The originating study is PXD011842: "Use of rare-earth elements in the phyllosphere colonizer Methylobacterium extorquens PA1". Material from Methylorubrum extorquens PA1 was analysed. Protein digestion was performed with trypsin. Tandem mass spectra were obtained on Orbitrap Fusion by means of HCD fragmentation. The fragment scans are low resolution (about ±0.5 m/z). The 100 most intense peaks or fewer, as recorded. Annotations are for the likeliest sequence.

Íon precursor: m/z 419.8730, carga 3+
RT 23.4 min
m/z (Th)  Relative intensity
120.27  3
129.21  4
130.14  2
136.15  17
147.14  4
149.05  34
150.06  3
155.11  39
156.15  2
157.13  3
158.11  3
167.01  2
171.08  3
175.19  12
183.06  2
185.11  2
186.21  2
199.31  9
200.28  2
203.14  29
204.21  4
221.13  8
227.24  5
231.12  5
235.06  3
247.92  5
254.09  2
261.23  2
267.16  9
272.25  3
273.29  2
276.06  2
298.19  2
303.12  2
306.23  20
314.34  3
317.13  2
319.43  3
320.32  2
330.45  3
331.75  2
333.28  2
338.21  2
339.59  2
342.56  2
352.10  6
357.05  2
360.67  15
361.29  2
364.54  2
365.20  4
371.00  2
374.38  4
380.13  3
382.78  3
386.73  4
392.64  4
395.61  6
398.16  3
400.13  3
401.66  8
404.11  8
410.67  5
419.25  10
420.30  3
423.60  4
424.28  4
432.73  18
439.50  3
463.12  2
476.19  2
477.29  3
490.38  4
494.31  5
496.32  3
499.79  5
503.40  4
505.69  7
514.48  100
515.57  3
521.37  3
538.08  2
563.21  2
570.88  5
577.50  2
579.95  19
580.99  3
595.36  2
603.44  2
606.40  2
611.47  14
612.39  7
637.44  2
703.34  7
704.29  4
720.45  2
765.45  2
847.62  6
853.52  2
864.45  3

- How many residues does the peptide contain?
  Residues: 10.

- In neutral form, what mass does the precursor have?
  That works out to 1256.597 Da: (m/z − 1.00728) × 3.

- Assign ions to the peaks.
  y1 +R at 175.19, y3 +YR at 494.31, y5 +PE at 720.45, y5(2+) at 360.67, y7 +GS at 864.45, y7(2+) at 432.73, y8(2+) +Y at 514.48, y9(2+) +M at 579.95, b2 +VM at 231.12, a2 at 203.14, imm. Y at 136.15

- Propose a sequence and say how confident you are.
  VMYGSPEYRR
Reliability: confident, 99%
Could also be: none